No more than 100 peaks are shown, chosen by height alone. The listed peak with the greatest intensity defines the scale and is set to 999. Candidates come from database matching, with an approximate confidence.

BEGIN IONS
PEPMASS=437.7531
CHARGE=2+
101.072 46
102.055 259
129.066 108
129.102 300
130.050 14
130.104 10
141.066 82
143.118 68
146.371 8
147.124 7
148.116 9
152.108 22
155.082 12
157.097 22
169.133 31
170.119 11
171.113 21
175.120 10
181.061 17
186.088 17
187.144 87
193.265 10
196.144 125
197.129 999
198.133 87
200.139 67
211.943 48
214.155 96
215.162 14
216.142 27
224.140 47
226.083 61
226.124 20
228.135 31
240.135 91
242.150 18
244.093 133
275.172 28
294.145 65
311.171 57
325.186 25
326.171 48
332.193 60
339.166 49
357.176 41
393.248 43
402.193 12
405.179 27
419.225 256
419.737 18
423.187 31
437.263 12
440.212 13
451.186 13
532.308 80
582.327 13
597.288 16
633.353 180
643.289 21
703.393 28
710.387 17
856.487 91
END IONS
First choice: QLTLSGQK
Estimated probability: 99%
Could also be: none
Modifications: none; Molecular formula: C37H67N11O13; Calculated monoisotopic mass: 873.4920 Da; Precursor mass error: -0.4 ppm; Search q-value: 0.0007; Protein: Sucrose-6-phosphate hydrolase (sacA, P07819); Location: 326-333; Neutral mass: 873.492 Da
Peak annotations:
  275.172 y2
  332.193 y3
  419.225 y4
  532.308 y5
  633.353 y6
  242.150 b2
  129.102 y1-H2O
  224.140 b2-H2O
  325.186 b3-H2O
  326.171 b3-NH3
  582.327 b6-H2O
  710.387 b7-H2O
  101.072 a1
  214.155 a2
  130.104 y1-H2O 13C

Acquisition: Taxonomy: Bacillus subtilis subsp. subtilis str. 168. Enzyme: trypsin. Source instrument: Q Exactive.